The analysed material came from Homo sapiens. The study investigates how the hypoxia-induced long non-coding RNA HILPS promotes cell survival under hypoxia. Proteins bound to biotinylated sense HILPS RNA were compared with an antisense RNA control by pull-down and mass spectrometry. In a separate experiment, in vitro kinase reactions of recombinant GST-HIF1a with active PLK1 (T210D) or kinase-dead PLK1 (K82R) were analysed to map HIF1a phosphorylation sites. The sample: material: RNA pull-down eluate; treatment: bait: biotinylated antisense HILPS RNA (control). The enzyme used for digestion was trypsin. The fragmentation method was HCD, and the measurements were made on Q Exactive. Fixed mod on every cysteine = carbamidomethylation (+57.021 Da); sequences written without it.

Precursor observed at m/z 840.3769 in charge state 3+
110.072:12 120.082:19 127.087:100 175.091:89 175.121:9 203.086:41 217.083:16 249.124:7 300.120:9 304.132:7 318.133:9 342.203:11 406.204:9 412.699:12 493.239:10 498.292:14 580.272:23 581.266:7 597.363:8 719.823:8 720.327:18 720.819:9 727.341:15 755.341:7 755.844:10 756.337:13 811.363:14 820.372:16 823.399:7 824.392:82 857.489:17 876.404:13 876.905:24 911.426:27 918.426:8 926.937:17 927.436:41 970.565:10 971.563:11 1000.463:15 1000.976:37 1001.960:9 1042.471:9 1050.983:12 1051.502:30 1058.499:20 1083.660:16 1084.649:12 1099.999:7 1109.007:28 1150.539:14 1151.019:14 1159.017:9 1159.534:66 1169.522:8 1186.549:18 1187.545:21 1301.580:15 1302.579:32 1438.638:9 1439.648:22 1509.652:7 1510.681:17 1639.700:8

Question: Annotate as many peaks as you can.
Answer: y(1) at 175.121, y(4) at 406.204, y(5) at 493.239, y(6) at 580.272, y(7) at 727.341, y(8) at 824.392, y(8)++ at 412.699, y(9) at 911.426, y(10) at 1058.499, y(11) at 1186.549, y(12) at 1301.580, y(13) at 1438.638, y(13)++ at 719.823, y(14) at 1509.652, y(14)++ at 755.341, y(16)++ at 876.404, y(17)++ at 926.937, y(18)++ at 1000.463, y(19)++ at 1050.983, y(21)++ at 1159.017, b(2) at 203.086, b(3) at 304.132, y(11)-NH3 at 1169.522, y(15)-NH3++ at 811.363, y(17)-NH3++ at 918.426, y(19)-NH3++ at 1042.471, y(20)-NH3++ at 1099.999, a(2) at 175.091, TD internal at 217.083, TF internal at 249.124, TDT-H2O internal at 300.120, TDT internal at 318.133, imm(H) at 110.072, imm(F) at 120.082, y(14)++ iso1 at 755.844, y(16)++ iso1 at 876.905, y(11) iso1 at 1187.545

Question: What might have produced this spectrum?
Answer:
#1 AMTDTFTLQ[Deamidated]AHDQFSPFSSSSGR, 0.95

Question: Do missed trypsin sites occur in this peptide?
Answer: None were missed.

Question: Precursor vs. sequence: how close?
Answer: Error in ppm: +0.7 (calculated m/z 840.3763).

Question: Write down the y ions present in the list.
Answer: y1, y4, y5, y6, y7, y8, y9, y10, y11, y12, y13, y14, y16, y17, y18, y19 and y21.

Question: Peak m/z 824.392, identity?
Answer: The peak at m/z 824.392 comes from y(8), that is, the last 8 residues (PFSSSSGR), charge 1+.